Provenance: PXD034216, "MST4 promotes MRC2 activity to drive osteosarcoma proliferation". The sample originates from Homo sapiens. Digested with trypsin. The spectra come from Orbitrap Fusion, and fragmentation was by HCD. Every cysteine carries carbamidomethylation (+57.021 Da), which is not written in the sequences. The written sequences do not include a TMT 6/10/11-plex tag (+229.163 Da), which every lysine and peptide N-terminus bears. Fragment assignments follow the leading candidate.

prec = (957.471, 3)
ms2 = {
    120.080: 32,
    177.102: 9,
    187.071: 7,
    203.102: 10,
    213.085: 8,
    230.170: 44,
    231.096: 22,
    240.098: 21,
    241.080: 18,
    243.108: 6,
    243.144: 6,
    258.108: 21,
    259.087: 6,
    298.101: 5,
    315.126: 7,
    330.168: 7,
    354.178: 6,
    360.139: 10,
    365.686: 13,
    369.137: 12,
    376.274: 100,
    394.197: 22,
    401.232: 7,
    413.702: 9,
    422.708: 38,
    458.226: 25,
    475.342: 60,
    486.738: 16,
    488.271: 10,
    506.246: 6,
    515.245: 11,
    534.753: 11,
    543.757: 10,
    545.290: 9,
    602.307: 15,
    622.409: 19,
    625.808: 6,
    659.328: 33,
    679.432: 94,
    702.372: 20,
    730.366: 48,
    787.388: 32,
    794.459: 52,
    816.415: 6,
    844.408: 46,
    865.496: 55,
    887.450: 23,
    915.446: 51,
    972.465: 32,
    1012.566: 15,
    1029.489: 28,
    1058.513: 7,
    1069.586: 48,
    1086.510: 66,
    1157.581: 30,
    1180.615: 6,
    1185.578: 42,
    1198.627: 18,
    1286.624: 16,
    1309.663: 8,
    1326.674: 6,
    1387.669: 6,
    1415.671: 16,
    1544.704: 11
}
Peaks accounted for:
120.080  immonium F
187.071  int(EG)
203.102  int(TE-CO)
213.085  int(TE-H2O)
230.170  cleaved tag
231.096  int(TE)
240.098  int(EQ-H2O)
243.108  int(GGGA)
258.108  int(EQ)
360.139  int(TEE)
376.274  y1
401.232  b3
475.342  y2
545.290  b5
602.307  b6
622.409  y3
659.328  b7
679.432  y4
702.372  a8
730.366  b8
787.388  b9
794.459  y5
816.415  a10
844.408  b10
865.496  y6
887.450  a11
915.446  b11
972.465  b12
1012.566  y7
1029.489  b13
1058.513  a14
1069.586  y8
1086.510  b14
1157.581  a15
1180.615  y9-H2O
1185.578  b15
1198.627  y9
1286.624  b16
1309.663  y10-NH3
1326.674  y10
1387.669  a17
1415.671  b17
1544.704  b18
Proposed sequence: GGGSGGGAGGAGGGVTEEQEGFADGFVK
How sure: almost certain, 99%
Modifications: only the fixed ones
Theoretical neutral mass: 2869.3884 Da
Intensity explained: 83%
Neutral mass: 2869.391 Da
Order not fixed by the main ion series: G1-G3, S4-G5